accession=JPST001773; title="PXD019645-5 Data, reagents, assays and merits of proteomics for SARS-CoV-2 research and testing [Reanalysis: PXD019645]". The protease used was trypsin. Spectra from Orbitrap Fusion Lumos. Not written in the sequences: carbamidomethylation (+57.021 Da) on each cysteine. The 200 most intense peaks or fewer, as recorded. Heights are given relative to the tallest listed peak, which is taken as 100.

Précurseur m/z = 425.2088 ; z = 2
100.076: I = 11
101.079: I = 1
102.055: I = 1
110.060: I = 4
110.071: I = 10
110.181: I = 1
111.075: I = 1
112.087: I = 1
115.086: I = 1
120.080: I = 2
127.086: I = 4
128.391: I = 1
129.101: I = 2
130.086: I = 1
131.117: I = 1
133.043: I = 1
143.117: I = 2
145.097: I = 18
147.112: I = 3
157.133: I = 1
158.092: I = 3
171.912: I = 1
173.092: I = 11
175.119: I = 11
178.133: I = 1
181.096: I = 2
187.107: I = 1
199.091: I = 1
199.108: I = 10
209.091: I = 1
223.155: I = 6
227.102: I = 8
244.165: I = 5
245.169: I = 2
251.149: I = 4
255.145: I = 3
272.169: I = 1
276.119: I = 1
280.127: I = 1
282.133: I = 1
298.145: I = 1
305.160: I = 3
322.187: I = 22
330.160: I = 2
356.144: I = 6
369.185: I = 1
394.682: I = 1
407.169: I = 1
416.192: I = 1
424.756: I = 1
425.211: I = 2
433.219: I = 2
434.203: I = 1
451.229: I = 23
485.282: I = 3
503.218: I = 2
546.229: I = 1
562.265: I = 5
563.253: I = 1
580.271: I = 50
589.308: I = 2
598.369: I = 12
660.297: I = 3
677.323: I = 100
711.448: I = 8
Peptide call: ATPEEFR (98%)
Theoretical neutral mass: 848.4028 Da
Matched intensity: 73%
Annotation: {"677.323": "y5", "580.271": "y4", "451.229": "y3", "322.187": "y2", "145.097": "a2", "173.092": "b2", "175.119": "y1", "199.108": "int(TP)", "227.102": "int(PE)", "356.144": "int(PEE)", "562.265": "y4-H2O", "158.092": "y1-NH3", "660.297": "y5-NH3", "305.160": "y2-NH3", "181.096": "int(TP-H2O)", "330.160": "y5-H2O++", "433.219": "y3-H2O", "425.211": "p++", "120.080": "immonium F", "112.087": "immonium R-NH3", "434.203": "y3-NH3", "209.091": "int(PE-H2O)", "102.055": "immonium E"}